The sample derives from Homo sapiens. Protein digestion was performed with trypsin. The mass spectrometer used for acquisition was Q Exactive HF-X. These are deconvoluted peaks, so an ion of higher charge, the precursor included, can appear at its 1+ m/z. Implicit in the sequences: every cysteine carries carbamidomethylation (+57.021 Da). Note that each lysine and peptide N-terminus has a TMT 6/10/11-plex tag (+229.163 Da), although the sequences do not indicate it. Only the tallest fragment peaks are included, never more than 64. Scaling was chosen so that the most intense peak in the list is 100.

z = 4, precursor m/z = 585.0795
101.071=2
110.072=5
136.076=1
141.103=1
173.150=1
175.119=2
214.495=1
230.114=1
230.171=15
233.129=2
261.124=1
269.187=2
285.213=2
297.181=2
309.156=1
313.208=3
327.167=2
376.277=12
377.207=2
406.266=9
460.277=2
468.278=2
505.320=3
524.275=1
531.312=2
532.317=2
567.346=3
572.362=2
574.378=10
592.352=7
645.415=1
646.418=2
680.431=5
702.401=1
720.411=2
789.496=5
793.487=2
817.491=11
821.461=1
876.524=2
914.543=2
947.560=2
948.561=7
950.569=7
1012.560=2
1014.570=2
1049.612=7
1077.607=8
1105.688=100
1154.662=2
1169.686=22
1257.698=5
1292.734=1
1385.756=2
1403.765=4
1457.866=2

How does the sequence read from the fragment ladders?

The precursor appears at m/z 585.0795 with charge 4+; its neutral mass is 2336.289 Da.

y series read C-terminus first; origin at water plus a proton (19.018):
y1 376.277: +357.259 = K(+229.16)
y2 505.320: +129.043 = E
y3 592.352: +87.032 = S
y4 720.411: +128.059 = Q
y5 821.461: +101.050 = T
Final y -> MH+: 1515.84 = an unassigned stretch

b series read N-terminus first; origin at a proton (1.007):
b2 468.278: +467.271 = maybe H + T, after taking off the terminal +229.16; order not shown
b3 567.346: +99.068 = V
b4 680.431: +113.085 = L/I
b5 817.491: +137.060 = H
b6 914.543: +97.052 = P
b7 1077.607: +163.064 = Y
b 1403.765: +326.158 = an unassigned stretch

From b 1403.765, y 821.461 and the neutral mass: 113.08 = L/I

That gives [467.271]VLHPY[326.158]LTQSEK; these steps do not settle the rest. Mass does not tell L from I, so L stands for either.

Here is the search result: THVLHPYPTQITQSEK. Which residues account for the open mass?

Gap 467.271 -> [TMT6plex]-TH (467.270)
Gap 326.158 -> PTQ (326.159)
The whole peptide comes to 2336.289 Da, against 2336.289 measured.

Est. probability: 99%
Annotation: 101.071 immonium Q, 110.072 immonium H, 136.076 immonium Y, 230.171 intact tag, 309.156 internal PTQ-18, 327.167 internal PTQ, 376.277 y1, 468.278 b2, 505.320 y2, 567.346 b3, 592.352 y3, 680.431 b4, 702.401 y4-18, 720.411 y4, 789.496 a5, 817.491 b5, 821.461 y5, 914.543 b6, 1049.612 a7, 1077.607 b7, 1257.698 b9-18, 1385.756 b10-18, 1403.765 b10